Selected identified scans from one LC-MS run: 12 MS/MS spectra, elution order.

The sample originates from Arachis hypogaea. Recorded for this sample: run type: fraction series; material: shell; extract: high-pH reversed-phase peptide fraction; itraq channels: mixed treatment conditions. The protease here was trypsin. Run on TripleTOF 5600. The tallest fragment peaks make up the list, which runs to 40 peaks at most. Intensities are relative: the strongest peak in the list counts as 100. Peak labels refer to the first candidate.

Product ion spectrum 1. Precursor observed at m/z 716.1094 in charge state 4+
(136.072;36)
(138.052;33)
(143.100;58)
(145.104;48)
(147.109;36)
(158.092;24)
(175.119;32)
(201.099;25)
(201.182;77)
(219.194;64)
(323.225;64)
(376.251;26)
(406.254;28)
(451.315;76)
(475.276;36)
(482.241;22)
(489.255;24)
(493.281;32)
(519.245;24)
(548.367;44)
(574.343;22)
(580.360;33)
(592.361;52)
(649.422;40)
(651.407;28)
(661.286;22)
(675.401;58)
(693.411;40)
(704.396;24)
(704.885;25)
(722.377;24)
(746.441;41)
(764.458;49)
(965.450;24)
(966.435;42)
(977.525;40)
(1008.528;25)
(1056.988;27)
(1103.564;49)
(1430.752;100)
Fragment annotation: y1 451.32, y2 580.36, y3 651.41, b1 406.25, b3 592.36, b4 693.41, b5 764.46, b2-H2O 475.28, b3-H2O 574.34, b4-H2O 675.40, b5-H2O 746.44
Rank 1: [iTRAQ8plex]-TSVTATSNAGETYHEEEVAEK[iTRAQ8plex] 0.90
Mods: an iTRAQ 8-plex tag on the N-terminus and an iTRAQ 8-plex tag on K21 | Intensity explained: 29% | Order not shown by the fragments: S2-V3, T6-V18

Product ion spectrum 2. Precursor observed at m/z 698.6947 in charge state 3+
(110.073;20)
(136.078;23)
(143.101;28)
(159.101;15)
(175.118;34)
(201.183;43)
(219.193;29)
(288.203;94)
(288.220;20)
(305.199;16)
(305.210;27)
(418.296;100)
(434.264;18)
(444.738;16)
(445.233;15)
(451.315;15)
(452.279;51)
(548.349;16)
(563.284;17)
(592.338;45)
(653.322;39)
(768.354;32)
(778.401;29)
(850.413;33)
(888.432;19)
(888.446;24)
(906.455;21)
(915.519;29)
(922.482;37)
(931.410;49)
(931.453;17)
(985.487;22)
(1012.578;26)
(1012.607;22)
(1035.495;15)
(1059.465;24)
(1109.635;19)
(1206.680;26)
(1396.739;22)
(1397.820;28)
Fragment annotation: y1 175.12, y9 915.52, y10 1012.58, y11 1109.64, y12 1206.68, b1 452.28, b5 888.45, b6 985.49, Imm-H 110.07, intact tag 305.21
Rank 1: [iTRAQ8plex]-FPHSDPPPPGTLSLTAR 0.90
Mods: an iTRAQ 8-plex tag on the N-terminus | Intensity explained: 24% | Order not shown by the fragments: P2-D5, P9-A16

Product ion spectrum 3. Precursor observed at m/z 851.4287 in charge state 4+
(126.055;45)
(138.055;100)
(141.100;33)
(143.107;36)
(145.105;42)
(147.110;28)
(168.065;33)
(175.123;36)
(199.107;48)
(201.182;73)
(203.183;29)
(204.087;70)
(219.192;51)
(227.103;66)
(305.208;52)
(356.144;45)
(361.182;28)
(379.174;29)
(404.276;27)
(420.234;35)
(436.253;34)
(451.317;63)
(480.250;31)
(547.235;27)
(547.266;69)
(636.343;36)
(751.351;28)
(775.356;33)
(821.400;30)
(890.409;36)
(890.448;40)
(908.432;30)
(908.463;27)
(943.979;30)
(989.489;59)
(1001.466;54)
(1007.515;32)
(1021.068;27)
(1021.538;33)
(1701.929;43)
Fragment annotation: y3 361.18, y7 775.36, y9 1001.47, y14^2 943.98, b1 436.25, b3 636.34, b5 821.40, b6 908.43, b7 1007.52, y7-H2O^2 379.17, b6-H2O 890.45, b7-H2O 989.49, internal-PEE 356.14
Rank 1: [iTRAQ8plex]-MEANASVPEEPGPIDQK[iTRAQ8plex]PEIDGEADR 0.90
Mods: an iTRAQ 8-plex tag on the N-terminus and an iTRAQ 8-plex tag on K17 | Intensity explained: 29% | Order not shown by the fragments: E2-A3, N4-A5, P8-G12, P13-K17, P18-E19, I20-E23, A24-R26

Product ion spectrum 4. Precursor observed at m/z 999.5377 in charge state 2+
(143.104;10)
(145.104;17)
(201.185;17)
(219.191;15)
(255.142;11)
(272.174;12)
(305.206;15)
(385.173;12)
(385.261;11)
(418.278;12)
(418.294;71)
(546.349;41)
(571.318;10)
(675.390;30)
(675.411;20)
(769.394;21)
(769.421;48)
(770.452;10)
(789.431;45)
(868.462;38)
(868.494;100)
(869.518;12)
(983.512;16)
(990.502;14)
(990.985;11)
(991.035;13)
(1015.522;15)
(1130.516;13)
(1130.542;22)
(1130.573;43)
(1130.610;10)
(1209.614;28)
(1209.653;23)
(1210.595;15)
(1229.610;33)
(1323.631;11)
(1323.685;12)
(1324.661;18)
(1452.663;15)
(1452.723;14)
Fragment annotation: y2 272.17, y3 385.26, y5 571.32, y7 769.42, y8 868.49, y9 983.51, y11 1209.61, y12 1323.63, y13 1452.72, b1 418.29, b2 546.35, b3 675.39, b4 789.43, b6 1015.52, b7 1130.57, b8 1229.61, y2-NH3 255.14, p-H2O^2 990.50, internal-PTGE 385.17
Rank 1: [iTRAQ8plex]-LQENPEDVPTGELPR 0.99
Mods: an iTRAQ 8-plex tag on the N-terminus | Intensity explained: 62% | Order not shown by the fragments: P5-E6, P9-T10, G11-E12, P14-R15

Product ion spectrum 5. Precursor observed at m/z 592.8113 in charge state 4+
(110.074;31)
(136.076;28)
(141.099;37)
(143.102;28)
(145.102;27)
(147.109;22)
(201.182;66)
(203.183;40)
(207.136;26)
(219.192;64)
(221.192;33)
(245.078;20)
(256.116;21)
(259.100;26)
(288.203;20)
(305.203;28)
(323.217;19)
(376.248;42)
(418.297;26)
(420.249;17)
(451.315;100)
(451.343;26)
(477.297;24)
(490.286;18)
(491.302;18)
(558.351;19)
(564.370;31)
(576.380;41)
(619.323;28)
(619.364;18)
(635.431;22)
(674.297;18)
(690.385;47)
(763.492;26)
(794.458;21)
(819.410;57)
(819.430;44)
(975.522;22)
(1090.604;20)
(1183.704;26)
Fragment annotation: y1 451.32, y3 635.43, y4 763.49, b1 376.25, b2 490.29, b3 619.32, b5 819.41
Rank 1: [iTRAQ8plex]-ANEAEIQSTEDIQALK[iTRAQ8plex] 0.90
Mods: an iTRAQ 8-plex tag on the N-terminus and an iTRAQ 8-plex tag on K16 | Intensity explained: 23% | Order not shown by the fragments: A4-E5, I6-I12, A14-L15

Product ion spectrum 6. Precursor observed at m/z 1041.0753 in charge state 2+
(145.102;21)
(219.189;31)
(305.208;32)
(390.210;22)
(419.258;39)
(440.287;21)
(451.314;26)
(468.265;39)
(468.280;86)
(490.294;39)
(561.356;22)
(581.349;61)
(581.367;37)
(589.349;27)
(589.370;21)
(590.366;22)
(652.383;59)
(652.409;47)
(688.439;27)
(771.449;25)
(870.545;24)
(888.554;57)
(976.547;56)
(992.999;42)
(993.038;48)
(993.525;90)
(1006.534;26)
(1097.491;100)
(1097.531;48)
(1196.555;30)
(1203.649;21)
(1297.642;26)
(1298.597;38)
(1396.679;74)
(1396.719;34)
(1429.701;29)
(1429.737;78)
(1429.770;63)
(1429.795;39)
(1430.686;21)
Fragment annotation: y11 1203.65, y13 1429.74, b1 468.28, b2 581.37, b3 652.41, b6 1006.53, b10 1429.80, a1 440.29
Rank 1: [iTRAQ8plex]-YIAPEQVPVQYGGLSR 0.90
Mods: an iTRAQ 8-plex tag on the N-terminus | Intensity explained: 21% | Order not shown by the fragments: P4-E5, V7-Q10, Y11-R16

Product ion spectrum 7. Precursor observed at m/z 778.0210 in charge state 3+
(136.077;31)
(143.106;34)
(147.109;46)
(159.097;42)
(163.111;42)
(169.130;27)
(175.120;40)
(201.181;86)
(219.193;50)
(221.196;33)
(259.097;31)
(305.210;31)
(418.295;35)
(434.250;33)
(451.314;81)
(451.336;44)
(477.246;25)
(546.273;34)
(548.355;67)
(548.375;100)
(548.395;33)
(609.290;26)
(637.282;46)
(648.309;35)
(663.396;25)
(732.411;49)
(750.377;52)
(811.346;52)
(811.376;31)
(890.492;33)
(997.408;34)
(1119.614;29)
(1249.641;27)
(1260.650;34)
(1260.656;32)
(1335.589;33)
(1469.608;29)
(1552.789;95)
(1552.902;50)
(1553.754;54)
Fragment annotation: y1 175.12, y6 811.35, y12 1469.61, b3 637.28, b4 750.38, b10 1335.59, a3 609.29, Imm-Y 136.08, intact tag 305.21
Rank 1: [iTRAQ8plex]-GDC[Carbamidomethyl]IIDGGNEWYENTER 0.90
Mods: an iTRAQ 8-plex tag on the N-terminus and carbamidomethylation on C3 | Intensity explained: 20% | Order not shown by the fragments: G1-C3, D6-E10, Y12-E16

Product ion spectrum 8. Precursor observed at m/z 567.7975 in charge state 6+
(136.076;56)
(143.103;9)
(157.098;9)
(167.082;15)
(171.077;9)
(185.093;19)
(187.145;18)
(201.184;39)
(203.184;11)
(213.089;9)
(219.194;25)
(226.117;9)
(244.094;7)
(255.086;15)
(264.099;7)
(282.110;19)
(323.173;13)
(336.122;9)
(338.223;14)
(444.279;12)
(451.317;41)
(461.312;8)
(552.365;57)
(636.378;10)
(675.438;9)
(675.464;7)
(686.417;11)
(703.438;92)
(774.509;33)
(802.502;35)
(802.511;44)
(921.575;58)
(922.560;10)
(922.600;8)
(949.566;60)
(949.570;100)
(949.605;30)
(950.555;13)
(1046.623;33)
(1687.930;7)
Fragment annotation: y1 451.32, y2 552.37, b1 461.31, b3 703.44, b4 802.51, b5 949.57, b6 1046.62, b8^2 636.38, b12 1687.93, b3-NH3 686.42, a3 675.44, a4 774.51, a5 921.58, internal-PS-CO 157.10, internal-PS-H2O 167.08, internal-PS 185.09, internal-DP 213.09, internal-PQ 226.12, internal-DQ 244.09, internal-PPQ 323.17, Imm-Y 136.08
Rank 1: [iTRAQ8plex]-RLEVFPPQSTLDPSIYGDQTSTITK[iTRAQ8plex] 0.90
Mods: an iTRAQ 8-plex tag on the N-terminus and an iTRAQ 8-plex tag on K25 | Intensity explained: 65% | Order not shown by the fragments: L2-E3, P7-Q8, S9-D12, P13-I23

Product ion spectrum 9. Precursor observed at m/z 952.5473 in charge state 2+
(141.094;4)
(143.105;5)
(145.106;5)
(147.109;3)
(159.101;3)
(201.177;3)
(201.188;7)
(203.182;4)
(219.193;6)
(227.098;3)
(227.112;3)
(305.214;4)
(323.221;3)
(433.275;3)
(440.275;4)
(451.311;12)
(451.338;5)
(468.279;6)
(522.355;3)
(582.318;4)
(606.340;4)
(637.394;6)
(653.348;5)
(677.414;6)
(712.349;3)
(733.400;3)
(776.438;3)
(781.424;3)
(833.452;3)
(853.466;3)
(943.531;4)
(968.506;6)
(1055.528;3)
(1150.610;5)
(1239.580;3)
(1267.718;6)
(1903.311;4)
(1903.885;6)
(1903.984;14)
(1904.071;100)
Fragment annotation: y1 451.31, y2 637.39, b1 468.28, b2 582.32, b3 653.35, b5 853.47, b6 968.51, b7 1055.53, b8-H2O 1150.61, a1 440.28, p-H2O^2 943.53, p 1904.07, intact tag 305.21
Rank 1: [iTRAQ8plex]-YNASIDSLVWK[iTRAQ8plex] 0.99
Mods: an iTRAQ 8-plex tag on the N-terminus and an iTRAQ 8-plex tag on K11 | Intensity explained: 59% | Order not shown by the fragments: S4-I5, L8-V9

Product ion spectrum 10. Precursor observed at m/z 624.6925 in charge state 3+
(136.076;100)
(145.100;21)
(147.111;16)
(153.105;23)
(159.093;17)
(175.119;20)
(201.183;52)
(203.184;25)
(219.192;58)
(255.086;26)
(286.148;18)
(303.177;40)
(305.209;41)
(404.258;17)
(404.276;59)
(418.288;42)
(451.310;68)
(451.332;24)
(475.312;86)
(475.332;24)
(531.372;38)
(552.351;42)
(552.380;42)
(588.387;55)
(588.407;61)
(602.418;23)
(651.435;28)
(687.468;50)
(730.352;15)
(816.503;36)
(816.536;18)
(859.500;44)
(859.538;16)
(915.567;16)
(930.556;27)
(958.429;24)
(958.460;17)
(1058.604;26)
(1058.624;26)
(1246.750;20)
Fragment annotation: y1 451.31, y3 651.44, b1 404.28, b2 475.31, b3 588.41, b4 687.47, b7 930.56, b9 1058.62, Imm-Y 136.08
Rank 1: [iTRAQ8plex]-VALVGDAAGYVTK[iTRAQ8plex] 0.99
Mods: an iTRAQ 8-plex tag on the N-terminus and an iTRAQ 8-plex tag on K13 | Intensity explained: 36% | Order not shown by the fragments: G5-A7, A8-G9, V11-T12

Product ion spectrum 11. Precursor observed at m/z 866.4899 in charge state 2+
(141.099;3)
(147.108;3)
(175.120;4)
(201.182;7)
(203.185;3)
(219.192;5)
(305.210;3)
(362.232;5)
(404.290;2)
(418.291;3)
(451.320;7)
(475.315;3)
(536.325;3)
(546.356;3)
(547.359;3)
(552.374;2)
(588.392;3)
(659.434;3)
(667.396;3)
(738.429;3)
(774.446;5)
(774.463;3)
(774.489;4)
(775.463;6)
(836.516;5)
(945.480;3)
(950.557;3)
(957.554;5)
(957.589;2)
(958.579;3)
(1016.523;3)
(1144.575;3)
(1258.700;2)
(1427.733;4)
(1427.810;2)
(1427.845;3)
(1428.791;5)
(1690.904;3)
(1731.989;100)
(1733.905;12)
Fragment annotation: y1 175.12, y8 945.48, y9 1016.52, y10 1144.58, b1 362.23, b2 475.32, b3 588.39, b10 1258.70
Rank 1: [iTRAQ8plex]-GILQAGVEGELWR 0.90
Mods: an iTRAQ 8-plex tag on the N-terminus | Intensity explained: 11% | Order not shown by the fragments: G6-E10, L11-W12

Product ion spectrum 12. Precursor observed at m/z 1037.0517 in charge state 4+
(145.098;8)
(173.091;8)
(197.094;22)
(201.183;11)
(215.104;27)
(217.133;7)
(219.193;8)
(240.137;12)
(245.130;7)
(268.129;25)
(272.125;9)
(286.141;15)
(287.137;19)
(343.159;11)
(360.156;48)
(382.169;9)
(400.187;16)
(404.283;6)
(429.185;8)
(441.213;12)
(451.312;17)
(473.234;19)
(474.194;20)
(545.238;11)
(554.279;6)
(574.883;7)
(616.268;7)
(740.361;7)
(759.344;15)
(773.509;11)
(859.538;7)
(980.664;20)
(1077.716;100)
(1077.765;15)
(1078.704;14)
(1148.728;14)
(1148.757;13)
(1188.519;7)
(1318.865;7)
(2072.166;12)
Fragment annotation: y1 451.31, y3 980.66, y4 1077.72, y5 1148.76, y5^2 574.88, y7 1318.87, b2 215.10, b3 286.14, b4 400.19, b7 759.34, b2-H2O 197.09, b3-H2O 268.13, b4-H2O 382.17, internal-TA-CO 145.10, internal-TA 173.09, internal-PF-CO 217.13, internal-PF 245.13, internal-AAE 272.13, internal-TAN 287.14, internal-AAAE 343.16, internal-PFD 360.16, internal-NPFD 474.19
Rank 1: [Acetyl]-ATANPFDLLGDDAEDPSQQLAAAEAMAAAVAPPK[iTRAQ8plex]K[iTRAQ8plex] 0.90
Mods: acetylation on the N-terminus, an iTRAQ 8-plex tag on K34 and an iTRAQ 8-plex tag on K35 | Intensity explained: 70% | Order not shown by the fragments: A1-T2, P5-D7, L8-A28, A29-V30, P33-K34